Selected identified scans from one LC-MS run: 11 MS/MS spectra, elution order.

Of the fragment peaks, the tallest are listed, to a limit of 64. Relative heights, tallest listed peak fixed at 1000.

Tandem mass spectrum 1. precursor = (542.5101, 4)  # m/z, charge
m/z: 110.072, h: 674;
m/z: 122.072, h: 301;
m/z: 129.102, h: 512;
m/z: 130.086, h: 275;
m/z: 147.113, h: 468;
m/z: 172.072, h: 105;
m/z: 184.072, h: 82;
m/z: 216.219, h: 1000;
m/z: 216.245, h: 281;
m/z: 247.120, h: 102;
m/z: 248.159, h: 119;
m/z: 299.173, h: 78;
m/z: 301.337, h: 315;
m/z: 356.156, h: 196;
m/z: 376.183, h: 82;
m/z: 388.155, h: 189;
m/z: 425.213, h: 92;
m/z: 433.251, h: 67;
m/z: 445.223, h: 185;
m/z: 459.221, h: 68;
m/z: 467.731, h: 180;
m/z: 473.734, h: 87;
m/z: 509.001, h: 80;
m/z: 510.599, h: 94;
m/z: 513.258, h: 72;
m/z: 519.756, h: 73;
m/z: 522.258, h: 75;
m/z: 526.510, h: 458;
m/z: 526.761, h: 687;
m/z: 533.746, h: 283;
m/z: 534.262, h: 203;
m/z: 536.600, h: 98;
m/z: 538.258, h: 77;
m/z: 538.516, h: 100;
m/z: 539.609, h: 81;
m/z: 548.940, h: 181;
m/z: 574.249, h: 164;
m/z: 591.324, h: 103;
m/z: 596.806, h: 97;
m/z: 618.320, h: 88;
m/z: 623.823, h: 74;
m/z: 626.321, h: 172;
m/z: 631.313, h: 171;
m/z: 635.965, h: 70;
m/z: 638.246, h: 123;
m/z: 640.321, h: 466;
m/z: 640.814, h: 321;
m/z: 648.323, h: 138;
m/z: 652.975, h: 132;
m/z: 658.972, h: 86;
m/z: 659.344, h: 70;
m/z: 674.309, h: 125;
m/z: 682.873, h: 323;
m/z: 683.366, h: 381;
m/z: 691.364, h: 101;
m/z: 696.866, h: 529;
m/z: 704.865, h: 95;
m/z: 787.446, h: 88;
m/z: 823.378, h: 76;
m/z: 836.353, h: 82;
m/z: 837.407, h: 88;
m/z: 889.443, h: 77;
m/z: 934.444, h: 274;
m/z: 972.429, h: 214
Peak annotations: 110.072 imm H, 129.102 y1-H2O, 130.086 y1-NH3, 147.113 y1, 356.156 y6-CH4SO++, 376.183 y3, 388.155 y6++, 433.251 b3, 459.221 y4-CH4SO, 510.599 b13+++, 526.510 parent-CH4SO++++, 526.761 parent-CH4SO++++ iso1, 538.258 parent-NH3++++, 548.940 b14+++, 574.249 y5-CH4SO, 591.324 b5, 596.806 b10++, 631.313 b11-H2O++, 635.965 b16+++, 638.246 y5, 640.321 b11++, 674.309 b17+++, 696.866 b12++
Rank 1: RYLSAQRESTSIHDM(+15.99)NDK
How sure: 99%
Next best: none in contention

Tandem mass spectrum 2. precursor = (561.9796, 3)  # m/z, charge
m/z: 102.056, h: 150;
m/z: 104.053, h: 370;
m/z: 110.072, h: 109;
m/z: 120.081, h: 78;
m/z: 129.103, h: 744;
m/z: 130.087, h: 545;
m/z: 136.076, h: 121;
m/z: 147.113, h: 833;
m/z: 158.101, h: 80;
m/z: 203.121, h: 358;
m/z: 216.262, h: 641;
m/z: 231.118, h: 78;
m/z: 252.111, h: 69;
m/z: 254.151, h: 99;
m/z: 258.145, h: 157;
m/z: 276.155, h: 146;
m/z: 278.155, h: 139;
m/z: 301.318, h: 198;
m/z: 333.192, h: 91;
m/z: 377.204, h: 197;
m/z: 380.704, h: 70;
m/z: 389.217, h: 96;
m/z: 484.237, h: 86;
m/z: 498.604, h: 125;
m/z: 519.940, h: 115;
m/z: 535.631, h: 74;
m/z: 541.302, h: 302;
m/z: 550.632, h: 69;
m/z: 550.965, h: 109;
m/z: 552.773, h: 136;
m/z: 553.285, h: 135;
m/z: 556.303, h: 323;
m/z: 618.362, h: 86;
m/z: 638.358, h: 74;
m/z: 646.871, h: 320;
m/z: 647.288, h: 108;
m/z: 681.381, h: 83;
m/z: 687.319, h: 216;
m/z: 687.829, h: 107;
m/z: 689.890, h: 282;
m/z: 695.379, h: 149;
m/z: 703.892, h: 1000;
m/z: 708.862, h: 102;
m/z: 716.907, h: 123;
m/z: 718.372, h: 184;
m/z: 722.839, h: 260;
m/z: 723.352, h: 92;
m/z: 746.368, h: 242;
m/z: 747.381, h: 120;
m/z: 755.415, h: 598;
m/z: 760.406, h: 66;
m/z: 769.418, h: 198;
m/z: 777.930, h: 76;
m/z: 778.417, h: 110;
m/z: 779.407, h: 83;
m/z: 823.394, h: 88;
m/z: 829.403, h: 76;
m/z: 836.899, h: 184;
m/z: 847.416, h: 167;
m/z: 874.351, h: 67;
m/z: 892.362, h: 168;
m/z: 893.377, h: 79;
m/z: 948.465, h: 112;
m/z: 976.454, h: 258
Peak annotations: 104.053 imm M, 110.072 imm H, 120.081 imm F, 129.103 y1-H2O, 130.087 y1-NH3, 147.113 y1, 252.111 b2, 278.155 y2, 380.704 b6-NH3++, 389.217 b6++, 556.303 parent-NH3+++, 618.362 b10++, 638.358 b11-NH3++, 646.871 b11++, 695.379 b12-NH3++, 703.892 b12++, 716.907 y12++, 760.406 b6-NH3, 769.418 b13++
Rank 1: NHRVNRVVFLGNMK
How sure: 90%
Next best: none in contention

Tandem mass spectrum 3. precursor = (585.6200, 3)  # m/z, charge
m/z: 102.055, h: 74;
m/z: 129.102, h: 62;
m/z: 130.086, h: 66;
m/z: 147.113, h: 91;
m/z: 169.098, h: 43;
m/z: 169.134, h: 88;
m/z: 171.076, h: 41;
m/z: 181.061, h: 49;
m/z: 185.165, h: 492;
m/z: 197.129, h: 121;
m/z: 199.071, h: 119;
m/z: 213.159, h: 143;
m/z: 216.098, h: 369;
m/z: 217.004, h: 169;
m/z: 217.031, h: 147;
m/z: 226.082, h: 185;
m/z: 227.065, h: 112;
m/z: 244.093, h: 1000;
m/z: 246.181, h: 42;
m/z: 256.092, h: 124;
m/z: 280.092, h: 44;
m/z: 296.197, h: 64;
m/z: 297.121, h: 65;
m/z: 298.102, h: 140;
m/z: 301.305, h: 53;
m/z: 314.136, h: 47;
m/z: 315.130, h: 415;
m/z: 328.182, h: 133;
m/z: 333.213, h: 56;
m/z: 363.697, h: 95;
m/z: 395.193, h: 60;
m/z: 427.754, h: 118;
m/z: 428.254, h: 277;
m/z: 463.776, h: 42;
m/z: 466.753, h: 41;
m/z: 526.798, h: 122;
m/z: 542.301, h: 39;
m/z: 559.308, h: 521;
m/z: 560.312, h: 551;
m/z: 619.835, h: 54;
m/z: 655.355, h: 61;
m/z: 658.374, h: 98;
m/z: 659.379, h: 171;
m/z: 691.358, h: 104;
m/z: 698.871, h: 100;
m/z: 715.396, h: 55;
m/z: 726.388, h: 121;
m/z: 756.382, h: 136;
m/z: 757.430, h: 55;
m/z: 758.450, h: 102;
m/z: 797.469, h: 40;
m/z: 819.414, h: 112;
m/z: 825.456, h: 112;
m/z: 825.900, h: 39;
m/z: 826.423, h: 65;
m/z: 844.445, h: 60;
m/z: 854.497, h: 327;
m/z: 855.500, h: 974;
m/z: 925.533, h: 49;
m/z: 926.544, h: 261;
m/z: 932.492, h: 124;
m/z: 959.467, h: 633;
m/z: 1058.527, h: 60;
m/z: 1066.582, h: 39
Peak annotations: 102.055 imm E, 129.102 y1-H2O, 130.086 y1-NH3, 147.113 y1, 216.098 a2, 226.082 b2-H2O, 227.065 b2-NH3, 244.093 b2, 246.181 y2, 526.798 y10++, 619.835 y11++, 698.871 y13++, 756.382 y14++
Rank 1: NEDGTWPRGPSTPNVK
How sure: 90%
Next best: none in contention
Probably mixed in: RELQQAVLQMEQRK, charge 3, m/z 586.32; its peaks: 560.312 y4, 655.355 b5, 691.358 y5, 726.388 b6, 819.414 y6, 825.456 b7, 932.492 y7

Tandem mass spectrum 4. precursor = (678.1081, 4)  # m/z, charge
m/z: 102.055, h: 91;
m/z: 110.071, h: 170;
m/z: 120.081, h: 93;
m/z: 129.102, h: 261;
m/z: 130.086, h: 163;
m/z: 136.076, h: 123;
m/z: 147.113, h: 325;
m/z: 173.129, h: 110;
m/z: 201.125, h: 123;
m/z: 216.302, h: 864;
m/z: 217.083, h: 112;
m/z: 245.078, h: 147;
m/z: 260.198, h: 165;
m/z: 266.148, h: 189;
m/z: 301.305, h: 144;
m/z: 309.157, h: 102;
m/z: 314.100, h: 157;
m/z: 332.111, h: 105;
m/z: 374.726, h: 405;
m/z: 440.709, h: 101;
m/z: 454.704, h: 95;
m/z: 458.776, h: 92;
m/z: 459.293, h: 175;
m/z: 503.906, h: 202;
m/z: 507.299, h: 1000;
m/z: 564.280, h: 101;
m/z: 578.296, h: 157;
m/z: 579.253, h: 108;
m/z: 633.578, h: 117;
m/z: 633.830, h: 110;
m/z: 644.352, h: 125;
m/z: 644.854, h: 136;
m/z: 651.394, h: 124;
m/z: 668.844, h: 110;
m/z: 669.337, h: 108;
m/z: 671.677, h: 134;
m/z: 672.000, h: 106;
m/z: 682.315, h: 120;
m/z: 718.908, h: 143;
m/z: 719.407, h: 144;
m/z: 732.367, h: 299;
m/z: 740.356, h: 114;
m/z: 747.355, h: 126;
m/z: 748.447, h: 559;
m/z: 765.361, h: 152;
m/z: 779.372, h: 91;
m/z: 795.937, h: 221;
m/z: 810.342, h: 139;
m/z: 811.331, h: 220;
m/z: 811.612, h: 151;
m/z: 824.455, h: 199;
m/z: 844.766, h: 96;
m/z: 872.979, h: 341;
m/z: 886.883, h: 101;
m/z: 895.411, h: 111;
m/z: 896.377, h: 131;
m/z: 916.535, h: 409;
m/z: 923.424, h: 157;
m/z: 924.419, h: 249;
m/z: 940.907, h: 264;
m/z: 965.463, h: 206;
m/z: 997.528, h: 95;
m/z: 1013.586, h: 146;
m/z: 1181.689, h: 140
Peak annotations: 129.102 y1-H2O, 130.086 y1-NH3, 147.113 y1, 173.129 a2, 201.125 b2, 266.148 int. PAP, 309.157 int. PGPG, 374.726 y7++, 458.776 y9++, 507.299 y10++, 578.296 b7-H2O, 651.394 y6, 718.908 y15++, 719.407 y15++ iso1, 740.356 b9, 748.447 y7, 779.372 b10-H2O, 795.937 y17++, 824.455 y18++, 872.979 y19++, 916.535 y9, 965.463 b12, 1013.586 y10, 1181.689 y12
Rank 1: ISPSGPGGSGPAPGPGPASPAPPAPPPRGPK
How sure: 90%
Next best: none in contention

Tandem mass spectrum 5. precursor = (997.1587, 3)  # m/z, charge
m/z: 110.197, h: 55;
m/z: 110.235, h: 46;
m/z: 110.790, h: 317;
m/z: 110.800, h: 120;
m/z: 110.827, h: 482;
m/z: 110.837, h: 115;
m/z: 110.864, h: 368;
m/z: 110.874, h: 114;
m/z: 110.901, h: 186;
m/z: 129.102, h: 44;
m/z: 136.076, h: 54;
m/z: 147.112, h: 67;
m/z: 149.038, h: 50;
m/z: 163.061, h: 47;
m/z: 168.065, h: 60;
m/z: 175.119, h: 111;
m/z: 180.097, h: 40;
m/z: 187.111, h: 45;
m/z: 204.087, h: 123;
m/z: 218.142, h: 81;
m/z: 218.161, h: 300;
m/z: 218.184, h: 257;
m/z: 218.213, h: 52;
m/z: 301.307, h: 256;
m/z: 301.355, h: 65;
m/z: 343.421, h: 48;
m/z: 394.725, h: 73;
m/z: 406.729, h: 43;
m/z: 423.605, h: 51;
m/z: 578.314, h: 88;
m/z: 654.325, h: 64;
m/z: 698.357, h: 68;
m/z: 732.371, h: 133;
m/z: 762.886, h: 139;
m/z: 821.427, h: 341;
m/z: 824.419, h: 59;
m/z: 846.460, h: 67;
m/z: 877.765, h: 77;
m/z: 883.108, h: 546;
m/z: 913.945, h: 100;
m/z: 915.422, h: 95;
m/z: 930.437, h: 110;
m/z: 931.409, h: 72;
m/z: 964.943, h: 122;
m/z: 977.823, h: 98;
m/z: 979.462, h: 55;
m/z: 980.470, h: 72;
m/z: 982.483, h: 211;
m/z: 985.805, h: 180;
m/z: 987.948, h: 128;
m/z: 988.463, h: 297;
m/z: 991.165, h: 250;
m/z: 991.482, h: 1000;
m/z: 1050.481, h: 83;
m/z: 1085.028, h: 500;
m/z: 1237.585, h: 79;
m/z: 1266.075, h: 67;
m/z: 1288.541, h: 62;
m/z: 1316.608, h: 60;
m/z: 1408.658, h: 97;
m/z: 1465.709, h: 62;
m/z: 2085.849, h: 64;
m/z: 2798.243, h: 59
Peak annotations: 175.119 y1, 698.357 b13++, 762.886 b14++, 821.427 y8, 913.945 b17++, 931.409 y17-NH3++, 991.165 parent-H2O+++, 991.482 parent-NH3+++, 1050.481 y10, 1085.028 b20++, 1237.585 b23++, 1465.709 y14
Rank 1: GGLDNARRLTGFHETSNINDFSAGVANR
How sure: 90%
Next best: none in contention

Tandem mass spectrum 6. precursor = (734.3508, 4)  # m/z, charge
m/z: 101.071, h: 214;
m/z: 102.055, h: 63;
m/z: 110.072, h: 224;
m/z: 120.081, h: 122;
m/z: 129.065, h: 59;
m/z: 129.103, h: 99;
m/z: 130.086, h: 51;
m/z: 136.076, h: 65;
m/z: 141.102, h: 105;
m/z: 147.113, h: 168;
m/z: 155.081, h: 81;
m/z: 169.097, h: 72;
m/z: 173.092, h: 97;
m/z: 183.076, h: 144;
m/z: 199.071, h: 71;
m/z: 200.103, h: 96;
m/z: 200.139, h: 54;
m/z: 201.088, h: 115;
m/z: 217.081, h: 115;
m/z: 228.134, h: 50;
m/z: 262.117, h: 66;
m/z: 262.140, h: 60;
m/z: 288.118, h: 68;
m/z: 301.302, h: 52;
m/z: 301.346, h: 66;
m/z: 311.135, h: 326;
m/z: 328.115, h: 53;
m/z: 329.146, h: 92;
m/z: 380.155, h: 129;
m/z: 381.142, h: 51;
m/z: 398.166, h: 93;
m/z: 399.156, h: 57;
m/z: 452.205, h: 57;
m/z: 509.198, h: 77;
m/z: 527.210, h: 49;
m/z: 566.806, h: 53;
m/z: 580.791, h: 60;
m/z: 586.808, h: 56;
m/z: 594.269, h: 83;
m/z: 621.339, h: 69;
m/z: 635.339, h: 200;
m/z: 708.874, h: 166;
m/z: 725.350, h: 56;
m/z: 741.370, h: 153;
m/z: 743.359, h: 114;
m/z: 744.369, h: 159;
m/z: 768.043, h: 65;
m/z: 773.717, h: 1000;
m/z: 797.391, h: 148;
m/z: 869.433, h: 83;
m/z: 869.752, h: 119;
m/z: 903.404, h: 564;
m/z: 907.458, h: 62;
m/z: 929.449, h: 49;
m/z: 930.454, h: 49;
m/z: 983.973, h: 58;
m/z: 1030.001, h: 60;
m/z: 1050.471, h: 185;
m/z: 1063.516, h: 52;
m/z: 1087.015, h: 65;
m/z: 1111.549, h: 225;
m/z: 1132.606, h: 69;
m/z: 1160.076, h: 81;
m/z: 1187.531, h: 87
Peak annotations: 101.071 imm Q, 102.055 a1, 110.072 imm H, 120.081 imm F, 129.103 y1-H2O, 130.086 y1-NH3, 141.102 int. AP-CO, 147.113 y1, 169.097 int. AP, 173.092 a2, 183.076 b2-H2O, 199.071 int. SE-H2O, 200.103 int. AQ, 200.139 int. NL-CO, 201.088 b2, 217.081 int. SE, 228.134 int. NL, 262.140 y2, 288.118 int. SEA, 311.135 b3-H2O, 329.146 b3, 398.166 b4-H2O, 399.156 b4-NH3, 452.205 y8++, 527.210 b5-H2O, 594.269 y10++, 741.370 y20+++, 773.717 y21+++, 797.391 y22+++, 869.433 y24+++, 903.404 y8, 983.973 y17++, 1050.471 y9, 1111.549 y20++, 1160.076 y21++, 1187.531 y10
Rank 1: EAQSEAPPSAPDRANLLHFPSAQEEDK
How sure: 90%
Next best: none in contention

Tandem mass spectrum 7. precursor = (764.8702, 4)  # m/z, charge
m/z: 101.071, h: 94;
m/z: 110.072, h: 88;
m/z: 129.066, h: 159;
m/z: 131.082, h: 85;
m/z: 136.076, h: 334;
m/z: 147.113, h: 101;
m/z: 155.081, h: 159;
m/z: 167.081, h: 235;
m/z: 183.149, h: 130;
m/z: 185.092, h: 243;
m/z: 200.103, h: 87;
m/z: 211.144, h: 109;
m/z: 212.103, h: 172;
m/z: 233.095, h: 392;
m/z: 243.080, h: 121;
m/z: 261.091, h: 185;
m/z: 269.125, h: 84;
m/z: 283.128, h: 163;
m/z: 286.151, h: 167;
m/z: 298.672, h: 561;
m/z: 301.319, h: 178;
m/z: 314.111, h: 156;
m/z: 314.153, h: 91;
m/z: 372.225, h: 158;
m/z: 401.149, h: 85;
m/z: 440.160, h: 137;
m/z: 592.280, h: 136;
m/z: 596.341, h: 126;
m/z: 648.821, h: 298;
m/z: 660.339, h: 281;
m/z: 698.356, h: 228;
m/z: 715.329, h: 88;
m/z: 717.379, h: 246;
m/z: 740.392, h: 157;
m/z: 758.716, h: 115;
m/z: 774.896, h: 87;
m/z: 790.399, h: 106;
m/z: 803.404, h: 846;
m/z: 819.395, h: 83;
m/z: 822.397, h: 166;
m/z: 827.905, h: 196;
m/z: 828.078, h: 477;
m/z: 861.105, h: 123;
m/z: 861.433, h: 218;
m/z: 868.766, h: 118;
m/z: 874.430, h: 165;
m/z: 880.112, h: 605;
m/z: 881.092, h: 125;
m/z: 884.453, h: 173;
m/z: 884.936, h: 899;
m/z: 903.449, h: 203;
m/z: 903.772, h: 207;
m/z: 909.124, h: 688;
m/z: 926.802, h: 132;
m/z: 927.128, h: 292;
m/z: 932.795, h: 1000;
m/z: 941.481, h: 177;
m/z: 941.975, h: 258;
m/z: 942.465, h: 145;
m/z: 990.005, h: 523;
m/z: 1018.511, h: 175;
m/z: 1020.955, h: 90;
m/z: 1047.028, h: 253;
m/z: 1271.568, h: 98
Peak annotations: 101.071 imm Q, 110.072 imm H, 233.095 a2, 243.080 b2-H2O, 261.091 b2, 286.151 y2-NH3, 298.672 y4++, 314.111 b3-H2O, 401.149 b4-H2O, 592.280 y9++, 596.341 y4, 648.821 y10++, 698.356 y11++, 819.395 y13-NH3++, 822.397 y6-H2O, 827.905 y13++, 828.078 y20+++, 861.105 y21+++, 861.433 y21+++ iso1, 880.112 y22+++, 884.453 y14++, 909.124 y23+++, 932.795 y24+++, 941.975 y15++, 1047.028 y17-H2O++, 1271.568 b12-H2O
Rank 1: EMASGVNTRIDDLQMVLNQTEDHRQR
How sure: 90%
Next best: none in contention

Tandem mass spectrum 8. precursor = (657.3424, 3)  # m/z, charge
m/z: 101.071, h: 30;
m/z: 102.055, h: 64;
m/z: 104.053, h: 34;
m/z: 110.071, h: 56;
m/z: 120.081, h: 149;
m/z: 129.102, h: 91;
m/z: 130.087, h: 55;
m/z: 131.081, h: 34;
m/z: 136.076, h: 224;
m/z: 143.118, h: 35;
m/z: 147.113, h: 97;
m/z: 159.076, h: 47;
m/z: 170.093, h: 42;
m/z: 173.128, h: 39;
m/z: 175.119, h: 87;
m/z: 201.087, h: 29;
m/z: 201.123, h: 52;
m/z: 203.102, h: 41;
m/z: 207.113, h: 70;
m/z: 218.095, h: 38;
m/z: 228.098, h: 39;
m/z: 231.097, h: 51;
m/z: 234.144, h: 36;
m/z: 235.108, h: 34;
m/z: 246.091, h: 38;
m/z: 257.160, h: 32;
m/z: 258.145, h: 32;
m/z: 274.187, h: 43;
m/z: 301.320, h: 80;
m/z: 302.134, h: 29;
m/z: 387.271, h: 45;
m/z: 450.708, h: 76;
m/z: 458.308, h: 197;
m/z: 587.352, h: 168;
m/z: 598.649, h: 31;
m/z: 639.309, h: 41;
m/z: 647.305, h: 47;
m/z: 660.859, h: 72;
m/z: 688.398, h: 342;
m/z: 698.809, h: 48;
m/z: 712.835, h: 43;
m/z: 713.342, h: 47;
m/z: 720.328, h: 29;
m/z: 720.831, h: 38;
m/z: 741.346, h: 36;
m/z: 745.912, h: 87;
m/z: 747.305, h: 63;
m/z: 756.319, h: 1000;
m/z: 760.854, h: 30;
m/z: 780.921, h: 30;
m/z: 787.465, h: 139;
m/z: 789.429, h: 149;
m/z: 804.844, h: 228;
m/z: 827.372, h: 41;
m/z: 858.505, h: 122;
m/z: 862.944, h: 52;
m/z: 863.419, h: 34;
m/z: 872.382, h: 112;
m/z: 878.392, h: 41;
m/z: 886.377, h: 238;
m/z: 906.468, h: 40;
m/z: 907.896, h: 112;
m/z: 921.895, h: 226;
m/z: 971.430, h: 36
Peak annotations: 120.081 imm F, 129.102 y1-H2O, 130.087 y1-NH3, 131.081 a2, 147.113 y1, 159.076 b2, 228.098 b3-H2O, 234.144 y2, 660.859 y13++, 745.912 y15++, 780.921 y16-NH3++, 789.429 y16++, 906.468 y9
Rank 1: ASSFSGISILTRGDSIGSSK
How sure: 90%
Next best: none in contention
Probably mixed in: GYFEDRRPSANCDPYAVTEAIVR, charge 4, m/z 658.07; its peaks: 175.119 y1, 274.187 y2, 387.271 y3, 458.308 y4, 587.352 y5, 688.398 y6, 787.465 y7, 858.505 y8

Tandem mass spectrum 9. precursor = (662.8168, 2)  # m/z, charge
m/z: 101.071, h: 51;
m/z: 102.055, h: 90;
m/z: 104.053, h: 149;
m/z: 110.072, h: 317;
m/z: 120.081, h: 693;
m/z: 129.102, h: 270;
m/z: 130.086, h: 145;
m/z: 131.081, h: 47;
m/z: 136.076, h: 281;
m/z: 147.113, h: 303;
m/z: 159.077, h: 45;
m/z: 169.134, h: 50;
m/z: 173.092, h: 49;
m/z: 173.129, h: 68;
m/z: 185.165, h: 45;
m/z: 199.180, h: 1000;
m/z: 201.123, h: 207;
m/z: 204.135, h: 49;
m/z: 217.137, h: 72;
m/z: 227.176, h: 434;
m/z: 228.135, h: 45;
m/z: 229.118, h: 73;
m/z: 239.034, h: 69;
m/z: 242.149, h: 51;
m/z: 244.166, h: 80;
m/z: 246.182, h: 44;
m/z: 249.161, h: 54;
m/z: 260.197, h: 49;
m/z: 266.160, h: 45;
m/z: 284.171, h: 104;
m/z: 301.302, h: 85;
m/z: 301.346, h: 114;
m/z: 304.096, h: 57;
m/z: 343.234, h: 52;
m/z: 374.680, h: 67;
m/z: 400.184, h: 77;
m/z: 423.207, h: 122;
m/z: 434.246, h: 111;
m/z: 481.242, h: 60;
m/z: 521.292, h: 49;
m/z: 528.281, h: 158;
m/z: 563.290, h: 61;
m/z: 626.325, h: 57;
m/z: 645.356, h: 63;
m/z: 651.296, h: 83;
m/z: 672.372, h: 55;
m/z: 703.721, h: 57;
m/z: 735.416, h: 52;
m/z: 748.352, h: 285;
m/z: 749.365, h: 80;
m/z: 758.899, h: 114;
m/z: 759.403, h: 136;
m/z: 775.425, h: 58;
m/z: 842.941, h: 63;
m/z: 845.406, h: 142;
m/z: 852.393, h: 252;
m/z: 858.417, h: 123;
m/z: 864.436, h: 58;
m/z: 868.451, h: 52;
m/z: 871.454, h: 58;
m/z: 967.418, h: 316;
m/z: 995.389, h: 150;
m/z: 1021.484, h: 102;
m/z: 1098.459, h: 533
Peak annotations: 102.055 imm E, 104.053 imm M, 129.102 y1-H2O, 130.086 y1-NH3, 147.113 y1, 199.180 a2, 227.176 b2, 260.197 y2, 304.096 int. MDG, 434.246 y4, 563.290 y5, 852.393 y8, 967.418 y9, 1098.459 y10
Rank 1: LIMDGMTEACIK
How sure: 99%
Next best: none in contention
Probably mixed in: DLINRMDYVEINIDHK, charge 3, m/z 663.33; its peaks: 229.118 b2, 284.171 y2, 626.325 y5, 858.417 b7, 868.451 y7, 1021.484 b8

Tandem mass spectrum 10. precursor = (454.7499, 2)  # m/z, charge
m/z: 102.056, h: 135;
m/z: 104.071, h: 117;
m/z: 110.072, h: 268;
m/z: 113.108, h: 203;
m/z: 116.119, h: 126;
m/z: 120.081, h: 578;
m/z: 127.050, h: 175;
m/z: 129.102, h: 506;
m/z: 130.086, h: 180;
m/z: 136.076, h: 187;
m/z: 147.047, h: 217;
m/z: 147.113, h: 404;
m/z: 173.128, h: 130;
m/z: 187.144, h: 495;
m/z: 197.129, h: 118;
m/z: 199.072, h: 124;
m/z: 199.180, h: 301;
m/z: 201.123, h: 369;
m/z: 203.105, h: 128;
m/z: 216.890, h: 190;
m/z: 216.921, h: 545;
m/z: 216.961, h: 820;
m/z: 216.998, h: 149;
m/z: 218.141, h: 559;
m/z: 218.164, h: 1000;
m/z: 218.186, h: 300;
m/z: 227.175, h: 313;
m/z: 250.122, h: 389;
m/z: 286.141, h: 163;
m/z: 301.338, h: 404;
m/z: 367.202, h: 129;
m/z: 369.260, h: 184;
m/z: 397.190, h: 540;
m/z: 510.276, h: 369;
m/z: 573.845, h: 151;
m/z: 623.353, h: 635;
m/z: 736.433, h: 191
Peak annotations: 120.081 imm F, 129.102 y1-H2O, 130.086 y1-NH3, 147.113 y1, 250.122 y2, 286.141 b3, 397.190 y3, 510.276 y4, 623.353 y5, 736.433 y6
Rank 1: GDILLFCK
How sure: 99%
Next best: none in contention

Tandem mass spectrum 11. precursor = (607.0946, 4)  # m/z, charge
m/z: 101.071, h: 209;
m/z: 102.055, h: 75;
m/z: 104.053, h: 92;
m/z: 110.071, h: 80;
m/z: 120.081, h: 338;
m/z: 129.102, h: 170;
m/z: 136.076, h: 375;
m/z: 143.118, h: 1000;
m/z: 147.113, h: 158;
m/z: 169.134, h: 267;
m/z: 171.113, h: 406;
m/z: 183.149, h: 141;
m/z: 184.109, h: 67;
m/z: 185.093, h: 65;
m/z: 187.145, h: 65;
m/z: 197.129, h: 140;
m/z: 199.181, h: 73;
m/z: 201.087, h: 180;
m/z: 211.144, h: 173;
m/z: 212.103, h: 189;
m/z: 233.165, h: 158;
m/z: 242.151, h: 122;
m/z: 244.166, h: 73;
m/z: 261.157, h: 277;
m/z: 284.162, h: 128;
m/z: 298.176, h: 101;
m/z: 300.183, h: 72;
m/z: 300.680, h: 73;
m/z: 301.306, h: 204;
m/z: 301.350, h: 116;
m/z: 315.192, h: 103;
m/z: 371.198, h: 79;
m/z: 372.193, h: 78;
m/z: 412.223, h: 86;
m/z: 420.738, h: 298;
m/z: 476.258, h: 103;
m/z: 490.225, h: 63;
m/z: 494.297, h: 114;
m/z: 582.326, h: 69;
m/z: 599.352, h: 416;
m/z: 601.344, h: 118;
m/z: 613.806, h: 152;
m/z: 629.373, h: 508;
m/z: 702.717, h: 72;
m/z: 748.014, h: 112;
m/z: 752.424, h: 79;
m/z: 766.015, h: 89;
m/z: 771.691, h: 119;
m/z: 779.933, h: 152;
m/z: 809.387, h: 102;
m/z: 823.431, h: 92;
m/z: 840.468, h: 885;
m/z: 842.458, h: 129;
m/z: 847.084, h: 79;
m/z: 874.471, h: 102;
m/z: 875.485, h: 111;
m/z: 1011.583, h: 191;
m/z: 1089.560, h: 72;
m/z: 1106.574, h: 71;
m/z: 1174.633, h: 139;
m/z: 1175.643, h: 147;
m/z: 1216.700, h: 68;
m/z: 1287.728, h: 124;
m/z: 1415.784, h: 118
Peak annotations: 101.071 imm Q, 102.055 imm E, 129.102 y1-H2O, 136.076 imm Y, 143.118 a2, 147.113 y1, 171.113 b2, 242.151 b3, 315.192 y6++, 412.223 y8-NH3++, 420.738 y8++, 476.258 y9-NH3++, 629.373 y6, 752.424 y20+++, 840.468 y8
Rank 1: AVAEVLVRTIEYLQPNPASRAK
How sure: 90%
Next best: none in contention

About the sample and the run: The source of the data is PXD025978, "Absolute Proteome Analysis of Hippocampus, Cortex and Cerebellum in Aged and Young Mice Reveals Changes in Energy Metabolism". The sample originates from Mus musculus. The proteins had been digested by trypsin. Instrument: Q Exactive HF; fragmentation: HCD.